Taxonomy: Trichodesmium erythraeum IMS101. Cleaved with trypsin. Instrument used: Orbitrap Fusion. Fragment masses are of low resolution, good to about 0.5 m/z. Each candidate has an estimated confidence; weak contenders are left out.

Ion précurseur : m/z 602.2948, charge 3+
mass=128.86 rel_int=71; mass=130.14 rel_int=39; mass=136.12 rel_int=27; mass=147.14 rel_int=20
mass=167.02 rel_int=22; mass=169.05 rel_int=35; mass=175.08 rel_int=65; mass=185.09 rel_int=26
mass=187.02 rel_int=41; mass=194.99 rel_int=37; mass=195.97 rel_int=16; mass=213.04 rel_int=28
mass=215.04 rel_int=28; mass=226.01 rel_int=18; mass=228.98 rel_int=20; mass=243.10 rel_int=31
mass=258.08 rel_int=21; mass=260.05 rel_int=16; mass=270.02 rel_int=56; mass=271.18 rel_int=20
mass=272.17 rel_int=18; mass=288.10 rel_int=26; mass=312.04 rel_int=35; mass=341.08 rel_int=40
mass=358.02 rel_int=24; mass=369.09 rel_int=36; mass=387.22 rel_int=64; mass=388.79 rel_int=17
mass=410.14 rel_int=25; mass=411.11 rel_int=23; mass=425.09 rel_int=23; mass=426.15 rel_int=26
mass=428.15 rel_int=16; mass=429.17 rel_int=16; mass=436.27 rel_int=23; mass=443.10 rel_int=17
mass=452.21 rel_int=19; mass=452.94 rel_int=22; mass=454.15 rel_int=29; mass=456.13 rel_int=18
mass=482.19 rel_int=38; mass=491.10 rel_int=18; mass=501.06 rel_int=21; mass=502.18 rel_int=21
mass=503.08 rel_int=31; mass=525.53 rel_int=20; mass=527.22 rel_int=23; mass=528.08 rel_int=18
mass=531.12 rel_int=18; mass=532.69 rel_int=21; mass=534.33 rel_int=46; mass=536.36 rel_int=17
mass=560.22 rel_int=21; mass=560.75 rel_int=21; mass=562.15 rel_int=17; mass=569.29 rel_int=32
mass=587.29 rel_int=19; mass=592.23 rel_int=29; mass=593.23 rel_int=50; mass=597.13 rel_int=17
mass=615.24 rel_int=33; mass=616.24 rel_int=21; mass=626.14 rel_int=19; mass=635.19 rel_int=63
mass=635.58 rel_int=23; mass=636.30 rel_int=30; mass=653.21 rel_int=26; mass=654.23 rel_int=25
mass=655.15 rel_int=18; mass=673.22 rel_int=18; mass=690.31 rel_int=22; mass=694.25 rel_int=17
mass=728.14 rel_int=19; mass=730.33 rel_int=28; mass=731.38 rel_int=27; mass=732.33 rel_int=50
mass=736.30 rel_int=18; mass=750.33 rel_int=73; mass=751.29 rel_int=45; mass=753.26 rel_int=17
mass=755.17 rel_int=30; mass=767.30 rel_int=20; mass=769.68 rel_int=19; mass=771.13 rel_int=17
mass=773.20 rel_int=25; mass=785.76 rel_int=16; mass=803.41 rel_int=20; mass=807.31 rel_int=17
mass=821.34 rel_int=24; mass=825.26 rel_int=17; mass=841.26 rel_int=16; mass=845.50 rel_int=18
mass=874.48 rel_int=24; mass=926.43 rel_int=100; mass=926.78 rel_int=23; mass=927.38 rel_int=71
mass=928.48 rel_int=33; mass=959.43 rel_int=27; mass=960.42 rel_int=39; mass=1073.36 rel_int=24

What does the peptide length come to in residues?
17 residues.

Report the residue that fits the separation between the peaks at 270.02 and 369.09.
That is a gap of 99.07, so it matches valine (V) (residue mass 99.07).

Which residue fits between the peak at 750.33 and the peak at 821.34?
Here the gap is 71.01, a match for alanine (A) with its residue mass of 71.04.

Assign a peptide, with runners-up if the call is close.
- GPDVISGEDNADTFVLR, 99%

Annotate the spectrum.
175.08 = y(1) | 270.02 = b(3) | 288.10 = y(2) | 369.09 = b(4) | 387.22 = y(3) | 454.15 = a(5) | 482.19 = b(5) | 534.33 = y(4) | 569.29 = b(6) | 635.19 = y(5) | 750.33 = y(6) | 751.29 = y(6) isotope | 803.41 = y(7)-H2O | 821.34 = y(7) | 874.48 = y(16)^2

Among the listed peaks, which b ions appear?
b3, b4, b5 and b6.